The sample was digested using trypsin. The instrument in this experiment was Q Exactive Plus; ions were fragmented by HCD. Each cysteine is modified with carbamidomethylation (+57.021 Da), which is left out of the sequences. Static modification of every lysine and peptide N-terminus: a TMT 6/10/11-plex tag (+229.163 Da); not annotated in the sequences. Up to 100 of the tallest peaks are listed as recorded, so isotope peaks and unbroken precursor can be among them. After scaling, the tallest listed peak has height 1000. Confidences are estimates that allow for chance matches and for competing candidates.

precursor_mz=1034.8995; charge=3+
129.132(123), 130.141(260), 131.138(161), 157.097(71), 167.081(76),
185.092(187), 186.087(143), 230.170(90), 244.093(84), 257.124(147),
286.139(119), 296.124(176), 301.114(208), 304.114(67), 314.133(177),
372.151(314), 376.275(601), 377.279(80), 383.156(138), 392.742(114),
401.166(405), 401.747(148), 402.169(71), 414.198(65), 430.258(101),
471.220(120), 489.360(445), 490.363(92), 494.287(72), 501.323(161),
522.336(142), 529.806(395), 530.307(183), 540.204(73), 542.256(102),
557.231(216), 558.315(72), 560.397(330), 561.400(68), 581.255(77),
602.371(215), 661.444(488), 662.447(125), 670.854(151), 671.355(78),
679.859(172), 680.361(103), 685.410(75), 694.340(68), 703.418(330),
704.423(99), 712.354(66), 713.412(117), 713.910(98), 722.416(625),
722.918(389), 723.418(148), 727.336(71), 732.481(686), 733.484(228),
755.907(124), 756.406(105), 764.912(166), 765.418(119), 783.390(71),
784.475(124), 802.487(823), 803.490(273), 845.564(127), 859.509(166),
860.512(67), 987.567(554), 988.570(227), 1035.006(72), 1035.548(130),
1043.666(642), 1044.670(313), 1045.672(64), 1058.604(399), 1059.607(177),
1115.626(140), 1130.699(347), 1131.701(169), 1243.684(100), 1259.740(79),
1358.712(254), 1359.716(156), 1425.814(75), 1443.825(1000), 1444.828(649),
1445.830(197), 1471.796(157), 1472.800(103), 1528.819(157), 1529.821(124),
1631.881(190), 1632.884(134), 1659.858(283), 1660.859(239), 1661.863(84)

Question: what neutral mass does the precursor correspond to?
The neutral mass is 3101.677 Da, from (m/z − 1.00728) × 3.

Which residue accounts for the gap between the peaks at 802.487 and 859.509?
The gap is 57.022, which matches glycine (G), residue mass 57.021.

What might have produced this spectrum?
TGLTTVGQAGQDIGMPSESPTIATALK, probability 99%

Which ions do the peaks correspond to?
129.13 tag reporter, 130.14 tag reporter, 131.14 tag reporter, 157.10 int(VG), 167.08 int(PS-H2O), 185.09 int(PS), 186.09 int(GQ), 230.17 whole tag, 244.09 int(QD), 257.12 int(GQA), 286.14 int(DIG), 296.12 int(PSE-H2O), 301.11 int(GQD), 304.11 int(SES), 314.13 int(PSE), 372.15 int(AGQD), 376.28 y1, 377.28 y1 isotope, 401.17 int(PSES), 402.17 int(PSES) isotope, 414.20 int(GQDI), 489.36 y2, 490.36 y2 isotope, 501.32 b3, 522.34 y8^2+, 560.40 y3, 561.40 y3 isotope, 602.37 b4, 661.44 y4, 662.45 y4 isotope, 685.41 b5-H2O, 703.42 b5, 704.42 b5 isotope, 713.41 y12-H2O^2+, 713.91 y12-H2O^2+ isotope, 722.42 y12^2+, 722.92 y12^2+ isotope, 723.42 y12^2+ 2nd isotope, 732.48 y5, 733.48 y5 isotope, 784.48 b6-H2O, 802.49 b6, 803.49 b6 isotope, 845.56 y6, 859.51 b7, 860.51 b7 isotope, 987.57 b8, 988.57 b8 isotope, 1043.67 y8, 1044.67 y8 isotope, 1045.67 y8 2nd isotope, 1058.60 b9, 1059.61 b9 isotope, 1115.63 b10, 1130.70 y9, 1131.70 y9 isotope, 1243.68 b11, 1259.74 y10, 1358.71 b12, 1359.72 b12 isotope, 1425.81 y12-H2O, 1443.83 y12, 1444.83 y12 isotope, 1445.83 y12 2nd isotope, 1471.80 b13, 1472.80 b13 isotope, 1528.82 b14, 1529.82 b14 isotope, 1631.88 y14, 1632.88 y14 isotope, 1659.86 b15, 1660.86 b15 isotope, 1661.86 b15 2nd isotope